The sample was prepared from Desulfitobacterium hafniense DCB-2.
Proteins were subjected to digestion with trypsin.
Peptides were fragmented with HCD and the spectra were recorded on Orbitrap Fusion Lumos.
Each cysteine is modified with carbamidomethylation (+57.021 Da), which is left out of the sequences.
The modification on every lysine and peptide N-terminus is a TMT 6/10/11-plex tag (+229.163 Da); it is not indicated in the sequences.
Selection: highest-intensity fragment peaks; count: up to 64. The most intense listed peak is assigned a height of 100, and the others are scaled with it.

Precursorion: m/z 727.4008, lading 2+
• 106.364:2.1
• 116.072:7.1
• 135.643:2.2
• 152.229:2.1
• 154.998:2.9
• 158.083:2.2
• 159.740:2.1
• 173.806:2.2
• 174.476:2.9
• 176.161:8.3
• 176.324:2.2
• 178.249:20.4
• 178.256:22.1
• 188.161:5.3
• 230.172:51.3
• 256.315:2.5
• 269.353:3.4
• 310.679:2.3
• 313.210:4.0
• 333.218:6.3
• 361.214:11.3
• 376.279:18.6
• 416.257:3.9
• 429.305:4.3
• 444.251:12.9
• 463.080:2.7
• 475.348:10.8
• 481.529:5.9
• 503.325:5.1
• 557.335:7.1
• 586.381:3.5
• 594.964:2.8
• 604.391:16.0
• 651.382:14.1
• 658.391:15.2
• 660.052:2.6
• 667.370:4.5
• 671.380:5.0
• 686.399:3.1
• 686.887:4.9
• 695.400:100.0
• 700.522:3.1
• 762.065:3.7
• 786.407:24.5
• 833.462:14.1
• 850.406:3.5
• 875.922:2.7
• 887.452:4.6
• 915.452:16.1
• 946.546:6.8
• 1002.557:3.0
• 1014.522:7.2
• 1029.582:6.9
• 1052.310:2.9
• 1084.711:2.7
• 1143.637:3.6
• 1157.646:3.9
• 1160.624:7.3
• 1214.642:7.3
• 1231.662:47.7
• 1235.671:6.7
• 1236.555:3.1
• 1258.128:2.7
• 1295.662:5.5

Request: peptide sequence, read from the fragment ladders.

The precursor m/z of 727.4008 at charge 2+ translates to a neutral mass of 1452.787 Da.

From the C-terminus, the y series, with water plus one proton (19.018) as its origin:
y1 376.279: +357.261 = K(+229.16)
y2 475.348: +99.069 = V
y3 604.391: +129.043 = E
y5 833.462: +229.071 = tentatively D + N, order unknown
y6 946.546: +113.084 = L/I
Subtract the last y ion from the whole peptide (MH+): 507.25 = tentatively D + Y, or M + M(+15.99), after taking off the terminal +229.16, order unknown

b series, read from the N-terminus, starting from a proton (1.007):
b1 361.214: +360.207 = M with the terminal +229.16
b ion 850.406: +489.192 = residues not identified by this step
Between the last b ion and the whole peptide (MH+ - H2O): 585.38 = residues not identified by this step

b 361.214 plus y 946.546 differs from the neutral mass plus two protons by 147.04 = M(+15.99)

What the steps support is MM[Oxidation]L[229.071]EVK; they leave the rest open. Leu and Ile weigh the same, so both are written L.

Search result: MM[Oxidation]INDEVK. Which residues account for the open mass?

229.071 = ND (calculated 229.070)
Its calculated mass is 1452.772 Da, and the precursor gives 1452.787.

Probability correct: 0.95
Assignments: 376.28 y1 | 475.35 y2 | 604.39 y3 | 833.46 y5 | 946.55 y6 | 361.21 b1 | 850.41 b5 | 586.38 y3-H2O | 1029.58 y7-CH4SO | 444.25 b2-CH4SO | 557.34 b3-CH4SO | 671.38 b4-CH4SO | 786.41 b5-CH4SO | 915.45 b6-CH4SO | 1014.52 b7-CH4SO | 333.22 a1 | 695.40 p-CH4SO 2+ | 230.17 whole tag